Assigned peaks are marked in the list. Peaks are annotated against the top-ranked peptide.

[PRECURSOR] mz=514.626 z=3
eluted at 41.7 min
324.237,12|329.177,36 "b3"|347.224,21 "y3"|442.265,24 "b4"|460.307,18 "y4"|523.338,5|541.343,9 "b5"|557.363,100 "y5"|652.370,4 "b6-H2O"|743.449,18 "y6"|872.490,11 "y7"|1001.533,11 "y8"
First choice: SIQLVEEWPLISK [0.99]
PTMs: none
Elemental formula: C72H116N16O21
Calculated monoisotopic mass: 1540.8501 Da
Explained intensity: 94%
Order not fixed by the main ion series: S1-Q3, I11-K13

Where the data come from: The biological source of the sample is Arabidopsis thaliana. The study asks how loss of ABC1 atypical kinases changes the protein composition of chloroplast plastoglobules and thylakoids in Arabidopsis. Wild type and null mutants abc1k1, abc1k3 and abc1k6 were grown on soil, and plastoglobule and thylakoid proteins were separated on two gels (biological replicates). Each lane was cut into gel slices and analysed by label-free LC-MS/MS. The digestion used trypsin. Spectra were acquired on Q Exactive.